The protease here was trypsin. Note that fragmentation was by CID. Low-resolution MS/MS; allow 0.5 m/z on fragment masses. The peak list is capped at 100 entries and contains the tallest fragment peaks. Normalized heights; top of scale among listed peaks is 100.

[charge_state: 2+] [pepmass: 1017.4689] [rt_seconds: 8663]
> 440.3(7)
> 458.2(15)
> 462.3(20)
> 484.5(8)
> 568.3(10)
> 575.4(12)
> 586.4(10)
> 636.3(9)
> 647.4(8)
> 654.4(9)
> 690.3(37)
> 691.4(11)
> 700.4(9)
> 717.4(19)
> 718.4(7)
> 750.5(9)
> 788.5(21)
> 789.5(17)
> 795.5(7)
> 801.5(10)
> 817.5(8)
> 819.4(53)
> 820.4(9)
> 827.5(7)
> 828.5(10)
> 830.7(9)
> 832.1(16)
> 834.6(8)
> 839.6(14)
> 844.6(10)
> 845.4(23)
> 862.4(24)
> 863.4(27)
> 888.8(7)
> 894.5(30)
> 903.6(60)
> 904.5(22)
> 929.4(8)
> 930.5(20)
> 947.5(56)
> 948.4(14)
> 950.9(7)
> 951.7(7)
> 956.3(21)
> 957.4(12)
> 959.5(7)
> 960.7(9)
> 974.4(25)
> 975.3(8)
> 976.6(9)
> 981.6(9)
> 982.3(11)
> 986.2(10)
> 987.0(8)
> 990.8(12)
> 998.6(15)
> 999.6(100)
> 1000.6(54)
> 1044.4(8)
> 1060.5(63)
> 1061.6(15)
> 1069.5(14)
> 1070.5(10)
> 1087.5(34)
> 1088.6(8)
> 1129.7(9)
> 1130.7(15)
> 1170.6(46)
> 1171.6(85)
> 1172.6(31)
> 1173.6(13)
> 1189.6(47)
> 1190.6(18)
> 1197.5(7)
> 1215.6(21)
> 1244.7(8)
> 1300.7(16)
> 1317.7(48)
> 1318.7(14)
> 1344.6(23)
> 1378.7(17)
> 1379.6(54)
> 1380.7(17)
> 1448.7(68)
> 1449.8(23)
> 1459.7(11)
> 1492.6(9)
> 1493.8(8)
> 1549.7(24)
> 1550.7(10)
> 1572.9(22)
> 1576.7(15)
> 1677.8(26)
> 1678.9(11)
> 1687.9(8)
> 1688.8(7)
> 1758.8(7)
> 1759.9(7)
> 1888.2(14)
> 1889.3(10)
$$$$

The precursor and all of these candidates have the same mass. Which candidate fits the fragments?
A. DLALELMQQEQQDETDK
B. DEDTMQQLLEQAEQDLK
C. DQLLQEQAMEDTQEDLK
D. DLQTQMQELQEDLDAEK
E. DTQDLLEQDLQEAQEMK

Answer: D (DLQTQMQELQEDLDAEK). The number of matched b and y ions is 8 for A, 3 for B, 6 for C, 28 for D and 6 for E.

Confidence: firm
Fragment assignments:
440.3 b4-H2O+
458.2 b4+
462.3 y4+
568.3 b5-H2O+
575.4 y5+
586.4 b5+
690.3 y6+
691.4 y6+ M+1
717.4 b6+
718.4 b6+ M+1
817.5 a7+
819.4 y7+
820.4 y7+ M+1
827.5 b7-H2O+
839.6 y14++
845.4 b7+
894.5 y15-H2O++
903.6 y15++
929.4 y8-H2O+
930.5 y8-NH3+
947.5 y8+
948.4 y8+ M+1
950.9 y16-H2O++
974.4 b8+
975.3 b8+ M+1
1060.5 y9+
1061.6 y9+ M+1
1069.5 b9-H2O+
1087.5 b9+
1088.6 b9+ M+1
1189.6 y10+
1190.6 y10+ M+1
1197.5 b10-H2O+
1215.6 b10+
1317.7 y11+
1318.7 y11+ M+1
1344.6 b11+
1448.7 y12+
1449.8 y12+ M+1
1459.7 b12+
1572.9 b13+
1576.7 y13+
1677.8 y14+
1678.9 y14+ M+1
1687.9 b14+
1688.8 b14+ M+1
1758.8 b15+
1759.9 b15+ M+1